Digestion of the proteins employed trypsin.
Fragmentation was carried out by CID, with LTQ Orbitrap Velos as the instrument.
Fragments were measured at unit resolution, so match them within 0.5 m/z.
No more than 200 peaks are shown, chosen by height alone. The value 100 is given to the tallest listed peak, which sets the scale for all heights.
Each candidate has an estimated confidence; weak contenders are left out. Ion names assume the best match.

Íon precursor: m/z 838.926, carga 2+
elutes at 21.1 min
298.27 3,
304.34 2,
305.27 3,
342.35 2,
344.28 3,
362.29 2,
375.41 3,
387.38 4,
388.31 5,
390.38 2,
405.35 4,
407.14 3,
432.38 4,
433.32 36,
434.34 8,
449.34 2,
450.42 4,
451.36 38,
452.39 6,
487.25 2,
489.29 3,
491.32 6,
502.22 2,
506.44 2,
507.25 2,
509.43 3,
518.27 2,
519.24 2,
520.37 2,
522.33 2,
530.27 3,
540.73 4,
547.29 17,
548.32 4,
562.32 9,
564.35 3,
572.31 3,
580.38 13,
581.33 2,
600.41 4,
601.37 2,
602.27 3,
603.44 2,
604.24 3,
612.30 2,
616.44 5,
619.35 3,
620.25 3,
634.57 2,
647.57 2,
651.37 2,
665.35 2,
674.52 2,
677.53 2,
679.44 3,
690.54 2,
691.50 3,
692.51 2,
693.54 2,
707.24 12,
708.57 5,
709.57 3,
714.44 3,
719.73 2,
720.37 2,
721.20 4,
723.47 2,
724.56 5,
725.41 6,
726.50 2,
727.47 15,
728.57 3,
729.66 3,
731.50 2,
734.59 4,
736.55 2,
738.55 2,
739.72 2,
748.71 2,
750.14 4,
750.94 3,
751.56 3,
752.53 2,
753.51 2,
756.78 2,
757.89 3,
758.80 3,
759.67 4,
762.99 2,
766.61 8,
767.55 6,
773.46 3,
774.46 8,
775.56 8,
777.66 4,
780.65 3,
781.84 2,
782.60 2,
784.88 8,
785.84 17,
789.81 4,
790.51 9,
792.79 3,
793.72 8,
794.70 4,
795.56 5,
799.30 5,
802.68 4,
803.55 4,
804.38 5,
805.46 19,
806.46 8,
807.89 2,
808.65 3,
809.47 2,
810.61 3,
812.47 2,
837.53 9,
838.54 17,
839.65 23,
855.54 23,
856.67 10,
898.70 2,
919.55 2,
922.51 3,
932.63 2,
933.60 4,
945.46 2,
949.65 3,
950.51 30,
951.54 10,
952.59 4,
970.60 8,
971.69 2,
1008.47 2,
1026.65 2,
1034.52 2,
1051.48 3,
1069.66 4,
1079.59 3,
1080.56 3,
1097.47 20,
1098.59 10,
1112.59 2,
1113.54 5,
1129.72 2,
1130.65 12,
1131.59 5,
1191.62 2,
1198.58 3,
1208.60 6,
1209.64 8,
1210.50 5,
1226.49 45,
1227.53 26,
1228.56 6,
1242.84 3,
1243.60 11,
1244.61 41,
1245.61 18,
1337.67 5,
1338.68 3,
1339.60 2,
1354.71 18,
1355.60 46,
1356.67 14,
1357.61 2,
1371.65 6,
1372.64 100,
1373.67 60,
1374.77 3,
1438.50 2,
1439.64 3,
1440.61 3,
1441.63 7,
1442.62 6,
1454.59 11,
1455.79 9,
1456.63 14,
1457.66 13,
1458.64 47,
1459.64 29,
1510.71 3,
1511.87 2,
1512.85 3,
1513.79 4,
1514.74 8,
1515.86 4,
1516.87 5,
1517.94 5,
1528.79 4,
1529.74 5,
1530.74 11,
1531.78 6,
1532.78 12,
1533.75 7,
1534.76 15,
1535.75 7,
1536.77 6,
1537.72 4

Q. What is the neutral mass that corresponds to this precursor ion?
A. 1675.837 Da, where the mass equals 2 times (m/z − 1.00728).

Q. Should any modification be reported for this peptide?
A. Yes, this peptide carries an iTRAQ 8-plex tag on the N-terminus, carbamidomethylation on C3 and an iTRAQ 8-plex tag on K8.

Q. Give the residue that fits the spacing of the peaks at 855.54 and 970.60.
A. With a residue mass of 115.03, aspartate (D) matches the gap of 115.06.

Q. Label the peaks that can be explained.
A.
a1+ 405.35
b1+ 433.32
y1+ 451.36
y1+ iso1 452.39
b2-NH3+ 530.27
b2+ 547.29
b2+ iso1 548.32
y2-H2O+ 562.32
y2+ 580.38
y2+ iso1 581.33
a3+ 679.44
b3+ 707.24
y3+ 727.47
y3+ iso1 728.57
b4-H2O+ 804.38
b4-NH3+ 805.46
b4-NH3+ iso1 806.46
y4+ 855.54
y4+ iso1 856.67
b5+ 950.51
b5+ iso1 951.54
y5+ 970.60
y5+ iso1 971.69
b6-H2O+ 1079.59
b6-NH3+ 1080.56
b6+ 1097.47
b6+ iso1 1098.59
y6-H2O+ 1112.59
y6-NH3+ 1113.54
y6+ 1130.65
y6+ iso1 1131.59
b7-H2O+ 1208.60
b7-NH3+ 1209.64
b7-NH3+ iso1 1210.50
b7+ 1226.49
b7+ iso1 1227.53
y7+ 1244.61
y7+ iso1 1245.61

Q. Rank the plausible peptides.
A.
1) [iTRAQ8plex]-QNC[Carbamidomethyl]DQFEK[iTRAQ8plex] (confidence 99%)

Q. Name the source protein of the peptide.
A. Albumin (ALB, P02769, Bos taurus), residues 413 to 420.